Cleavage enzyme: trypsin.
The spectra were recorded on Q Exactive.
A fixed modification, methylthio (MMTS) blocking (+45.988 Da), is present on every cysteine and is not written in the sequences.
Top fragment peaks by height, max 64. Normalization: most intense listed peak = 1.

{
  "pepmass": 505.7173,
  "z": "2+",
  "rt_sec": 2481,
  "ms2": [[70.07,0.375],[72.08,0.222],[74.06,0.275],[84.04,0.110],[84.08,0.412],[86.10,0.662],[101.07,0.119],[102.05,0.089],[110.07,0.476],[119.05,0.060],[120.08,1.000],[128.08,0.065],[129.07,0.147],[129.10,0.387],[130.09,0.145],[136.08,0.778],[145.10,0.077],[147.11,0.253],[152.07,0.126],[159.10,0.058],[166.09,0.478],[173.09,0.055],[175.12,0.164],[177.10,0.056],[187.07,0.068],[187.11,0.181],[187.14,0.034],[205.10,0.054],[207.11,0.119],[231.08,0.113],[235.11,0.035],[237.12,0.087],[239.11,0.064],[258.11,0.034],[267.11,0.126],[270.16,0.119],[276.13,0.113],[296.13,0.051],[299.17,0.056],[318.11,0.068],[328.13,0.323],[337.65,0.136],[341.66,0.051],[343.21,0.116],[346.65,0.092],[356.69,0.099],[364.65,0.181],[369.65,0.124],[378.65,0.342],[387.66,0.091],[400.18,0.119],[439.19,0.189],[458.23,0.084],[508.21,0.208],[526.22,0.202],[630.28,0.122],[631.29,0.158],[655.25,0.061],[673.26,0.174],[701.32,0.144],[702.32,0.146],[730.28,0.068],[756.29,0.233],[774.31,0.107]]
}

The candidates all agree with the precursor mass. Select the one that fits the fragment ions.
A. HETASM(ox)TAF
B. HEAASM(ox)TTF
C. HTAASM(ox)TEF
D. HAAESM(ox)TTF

A: HETASM(ox)TAF.

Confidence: 99%
Fragment annotation: 74.06 [immonium T]; 84.04 [immonium E-H2O]; 102.05 [immonium E]; 110.07 [immonium H]; 120.08 [immonium F]; 166.09 [y1]; 237.12 [y2]; 239.11 [a2]; 267.11 [b2]; 328.13 [b6-H2O²⁺]; 378.65 [b7-H2O²⁺]; 387.66 [b7²⁺]; 439.19 [b4]; 508.21 [b5-H2O]; 526.22 [b5]; 655.25 [b6-H2O]; 673.26 [b6]; 756.29 [b7-H2O]; 774.31 [b7]